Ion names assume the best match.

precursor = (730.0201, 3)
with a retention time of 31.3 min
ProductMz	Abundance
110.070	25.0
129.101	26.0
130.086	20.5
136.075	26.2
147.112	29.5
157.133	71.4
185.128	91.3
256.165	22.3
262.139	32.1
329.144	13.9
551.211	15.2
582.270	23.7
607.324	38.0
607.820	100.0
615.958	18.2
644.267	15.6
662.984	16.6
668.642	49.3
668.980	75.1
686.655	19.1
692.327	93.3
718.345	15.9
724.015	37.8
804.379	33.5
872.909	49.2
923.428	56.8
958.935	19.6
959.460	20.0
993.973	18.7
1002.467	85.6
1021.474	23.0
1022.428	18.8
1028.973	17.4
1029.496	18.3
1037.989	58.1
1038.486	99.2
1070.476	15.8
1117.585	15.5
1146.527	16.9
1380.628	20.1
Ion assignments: y1 = 147.112; y2 = 262.139; y4 = 551.211; y8 = 1146.527; y10 = 1380.628; y12²⁺ = 804.379; y13²⁺ = 872.909; y14²⁺ = 923.428; y16²⁺ = 1002.467; y16³⁺ = 668.642; y17²⁺ = 1037.989; y17³⁺ = 692.327; b2 = 185.128; b17²⁺ = 1021.474; y1-H2O = 129.101; y1-NH3 = 130.086; y17-H2O²⁺ = 1028.973; a2 = 157.133; precursor-H2O³⁺ = 724.015; imm. H = 110.070; imm. Y = 136.075; y16³⁺+i = 668.980; y17²⁺+i = 1038.486
Match: IASATHNIYAYRIYC[Carbamidomethyl]EDK (high, 99%)
Error: -1.6 ppm
Matched intensity: 72%
From protein: Protein IMPACT (IMPACT, Q9P2X3)
Protein positions: 212-229
Protein's organism: Homo sapiens
Neutral mass: 2187.038 Da

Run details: Source species: Homo sapiens. The protein sample was treated with trypsin for digestion. The peptide ions were fragmented by HCD.